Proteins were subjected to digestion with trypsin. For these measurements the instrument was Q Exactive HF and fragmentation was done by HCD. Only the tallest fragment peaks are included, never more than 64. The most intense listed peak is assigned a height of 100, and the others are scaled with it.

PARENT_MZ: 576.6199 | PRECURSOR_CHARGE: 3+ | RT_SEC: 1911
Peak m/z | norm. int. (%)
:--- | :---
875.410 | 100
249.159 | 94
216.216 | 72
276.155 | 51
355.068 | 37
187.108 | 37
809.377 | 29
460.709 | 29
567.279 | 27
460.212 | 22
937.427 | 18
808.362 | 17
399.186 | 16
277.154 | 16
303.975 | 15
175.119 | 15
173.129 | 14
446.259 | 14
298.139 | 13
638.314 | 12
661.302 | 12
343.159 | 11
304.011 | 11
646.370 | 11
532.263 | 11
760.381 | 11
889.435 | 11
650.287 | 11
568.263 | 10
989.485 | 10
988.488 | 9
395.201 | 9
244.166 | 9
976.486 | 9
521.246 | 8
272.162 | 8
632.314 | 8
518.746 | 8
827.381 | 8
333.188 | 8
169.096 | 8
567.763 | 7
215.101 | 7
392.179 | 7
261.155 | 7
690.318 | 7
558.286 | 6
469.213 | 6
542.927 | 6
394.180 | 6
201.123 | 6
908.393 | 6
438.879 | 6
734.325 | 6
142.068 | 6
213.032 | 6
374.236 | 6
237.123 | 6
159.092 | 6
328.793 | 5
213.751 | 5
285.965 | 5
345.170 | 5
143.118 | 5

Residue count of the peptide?
17 residues.

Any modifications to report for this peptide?
No modification to report.

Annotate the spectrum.
276.16: y2, 567.28: b6, 399.19: b4, 446.26: y4, 298.14: b3, 638.31: b7, 646.37: y6, 976.49: y9, 169.10: b2

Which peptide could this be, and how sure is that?
PAETPAANSDQTVAVKE [99%]

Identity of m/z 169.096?
m/z 169.096 corresponds to b2, i.e. the first 2 residues (PA), charge 1+.

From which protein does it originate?
Brain acid soluble protein 1 (BASP1, P80724), residues 211 to 227.